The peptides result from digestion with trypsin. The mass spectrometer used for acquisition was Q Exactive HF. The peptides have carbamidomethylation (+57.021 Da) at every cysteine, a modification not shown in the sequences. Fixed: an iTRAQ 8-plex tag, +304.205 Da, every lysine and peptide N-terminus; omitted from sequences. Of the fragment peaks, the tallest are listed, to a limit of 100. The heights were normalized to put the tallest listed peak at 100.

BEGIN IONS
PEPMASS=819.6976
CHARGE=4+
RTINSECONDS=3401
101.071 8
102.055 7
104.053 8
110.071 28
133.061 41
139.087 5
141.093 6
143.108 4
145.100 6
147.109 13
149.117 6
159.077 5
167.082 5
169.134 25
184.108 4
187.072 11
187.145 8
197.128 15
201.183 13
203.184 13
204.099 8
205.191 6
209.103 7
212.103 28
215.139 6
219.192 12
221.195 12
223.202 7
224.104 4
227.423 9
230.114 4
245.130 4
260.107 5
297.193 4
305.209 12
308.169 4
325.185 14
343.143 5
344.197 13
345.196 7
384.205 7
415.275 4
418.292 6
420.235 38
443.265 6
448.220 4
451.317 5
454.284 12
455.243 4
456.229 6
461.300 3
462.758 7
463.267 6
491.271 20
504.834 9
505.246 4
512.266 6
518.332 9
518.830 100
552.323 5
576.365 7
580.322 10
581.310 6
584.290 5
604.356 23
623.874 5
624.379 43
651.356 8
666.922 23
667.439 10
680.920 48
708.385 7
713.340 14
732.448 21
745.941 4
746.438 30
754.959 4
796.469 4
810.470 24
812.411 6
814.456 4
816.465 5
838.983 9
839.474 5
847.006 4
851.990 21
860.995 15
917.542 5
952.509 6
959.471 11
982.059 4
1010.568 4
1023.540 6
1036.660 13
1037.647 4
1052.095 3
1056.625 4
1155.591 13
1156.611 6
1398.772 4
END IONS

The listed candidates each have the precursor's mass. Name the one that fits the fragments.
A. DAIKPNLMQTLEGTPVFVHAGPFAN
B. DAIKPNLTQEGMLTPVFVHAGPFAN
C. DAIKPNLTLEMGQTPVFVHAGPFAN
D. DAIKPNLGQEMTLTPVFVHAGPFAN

Answer: A

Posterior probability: 99%
Peak annotations:
| m/z | ion |
|---|---|
| 101.071 | imm(Q) |
| 102.055 | imm(E) |
| 104.053 | imm(M) |
| 110.071 | imm(H) |
| 133.061 | y1 |
| 159.077 | internal-GT |
| 169.134 | internal-PV-CO |
| 184.108 | internal-PN-CO |
| 187.072 | y2-NH3 |
| 187.145 | internal-TL-CO |
| 197.128 | internal-PV |
| 204.099 | y2 |
| 209.103 | internal-HA |
| 212.103 | internal-PN |
| 215.139 | internal-TL |
| 230.114 | internal-QT |
| 245.130 | internal-LM |
| 260.107 | internal-MQ |
| 305.209 | cleaved tag |
| 308.169 | internal-VHA |
| 325.185 | internal-PNL |
| 344.197 | internal-PVF |
| 384.205 | internal-FVH |
| 420.235 | b1 |
| 443.265 | internal-PVFV |
| 448.220 | y4 |
| 456.229 | internal-PNLM |
| 491.271 | b2 |
| 505.246 | y5 |
| 518.830 | b4²⁺ |
| 576.365 | a3 |
| 580.322 | internal-PVFVH |
| 604.356 | b3 |
| 624.379 | b6²⁺ |
| 651.356 | internal-PVFVHA |
| 680.920 | b7²⁺ |
| 713.340 | y7 |
| 746.438 | b8²⁺ |
| 810.470 | b9²⁺ |
| 812.411 | y8 |
| 851.990 | b10-H2O²⁺ |
| 860.995 | b10²⁺ |
| 917.542 | b11²⁺ |
| 959.471 | y9 |
| 982.059 | b12²⁺ |
| 1010.568 | b13²⁺ |
| 1036.660 | b4 |
| 1052.095 | b14-H2O²⁺ |
| 1155.591 | y11 |